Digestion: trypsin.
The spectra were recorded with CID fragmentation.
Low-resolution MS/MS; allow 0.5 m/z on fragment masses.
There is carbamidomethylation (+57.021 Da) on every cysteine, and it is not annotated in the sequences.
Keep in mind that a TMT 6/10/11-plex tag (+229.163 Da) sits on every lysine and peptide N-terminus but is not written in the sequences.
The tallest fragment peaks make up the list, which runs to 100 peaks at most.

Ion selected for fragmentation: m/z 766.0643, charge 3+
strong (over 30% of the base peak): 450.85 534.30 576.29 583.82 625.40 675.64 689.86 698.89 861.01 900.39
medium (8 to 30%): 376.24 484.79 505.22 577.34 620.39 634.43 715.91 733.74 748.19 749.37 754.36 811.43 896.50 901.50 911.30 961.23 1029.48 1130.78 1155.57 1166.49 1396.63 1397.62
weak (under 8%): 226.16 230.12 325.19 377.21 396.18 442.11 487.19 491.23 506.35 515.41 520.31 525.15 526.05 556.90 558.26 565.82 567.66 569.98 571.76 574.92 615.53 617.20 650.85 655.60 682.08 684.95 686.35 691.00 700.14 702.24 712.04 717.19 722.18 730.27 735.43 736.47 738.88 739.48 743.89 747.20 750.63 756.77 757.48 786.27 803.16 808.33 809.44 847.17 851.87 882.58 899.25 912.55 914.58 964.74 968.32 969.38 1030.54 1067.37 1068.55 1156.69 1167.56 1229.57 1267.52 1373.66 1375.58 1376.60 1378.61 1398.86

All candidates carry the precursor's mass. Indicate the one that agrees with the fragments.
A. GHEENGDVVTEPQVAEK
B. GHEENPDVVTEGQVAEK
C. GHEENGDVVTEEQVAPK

Candidate A. Matched b and y ions by option: 32 for A, 14 for B and 25 for C.

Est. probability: 99%
Assignments: y1 (376.24), y1 13C (377.21), a2 (396.18), y6(2+) (450.85), b7(2+) (484.79), y2 (505.22), y2 13C (506.35), b8(2+) (534.30), y8(2+) (565.82), y3 (576.29), y3 13C (577.34), b9(2+) (583.82), y9(2+) (615.53), b10-H2O(2+) (625.40), b10(2+) (634.43), b11-H2O(2+) (689.86), b11(2+) (698.89), b13(2+) (811.43), b14(2+) (861.01), b15(2+) (896.50), y6 (900.39), y6 13C (901.50), b16(2+) (961.23), b7 (968.32), b7 13C (969.38), y7 (1029.48), y7 13C (1030.54), b8 (1067.37), b8 13C (1068.55), b9 (1166.49), b9 13C (1167.56), y9 (1229.57), b10 (1267.52), b11 (1396.63), b11 13C (1397.62)